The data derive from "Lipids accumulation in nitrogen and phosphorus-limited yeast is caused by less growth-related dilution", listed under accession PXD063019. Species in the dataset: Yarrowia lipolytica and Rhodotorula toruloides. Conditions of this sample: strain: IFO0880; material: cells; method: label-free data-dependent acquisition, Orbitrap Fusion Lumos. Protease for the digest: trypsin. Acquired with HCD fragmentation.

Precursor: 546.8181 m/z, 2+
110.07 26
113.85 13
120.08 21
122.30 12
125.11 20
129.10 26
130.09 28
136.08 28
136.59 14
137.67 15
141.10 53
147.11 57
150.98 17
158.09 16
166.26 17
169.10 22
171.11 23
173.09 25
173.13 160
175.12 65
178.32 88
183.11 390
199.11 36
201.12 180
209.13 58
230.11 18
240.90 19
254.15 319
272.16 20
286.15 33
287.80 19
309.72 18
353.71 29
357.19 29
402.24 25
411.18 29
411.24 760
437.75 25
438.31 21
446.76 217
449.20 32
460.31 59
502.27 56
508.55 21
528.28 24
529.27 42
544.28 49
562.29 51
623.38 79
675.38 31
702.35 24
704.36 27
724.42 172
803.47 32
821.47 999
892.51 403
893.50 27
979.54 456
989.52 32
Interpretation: LSAPTYSIIK
How sure: 99%
Modified residues: none; Elemental formula: C51H85N11O15; Calculated monoisotopic mass: 1091.6227 Da; Mass error: -0.9 ppm; Cleavages seen: 7 of 9; Order not fixed by the main ion series: S7-I9
Ion assignments:
821.47,y7
411.24,y7^2
979.54,y9
892.51,y8
183.11,b2-H2O
254.15,b3-H2O
446.76,y8^2
201.12,b2
724.42,y6
173.13,a2
623.38,y5
460.31,y4
147.11,y1
141.10,int(AP-CO)
562.29,int(PTYSI)
199.11,int(PT)
449.20,int(PTYS)
353.71,y6-H2O^2
130.09,y1-NH3
136.08,Y immonium
129.10,y1-H2O
402.24,y7-H2O^2
437.75,y8-H2O^2
702.35,b7-H2O
171.11,int(PT-CO)
169.10,int(AP)
272.16,b3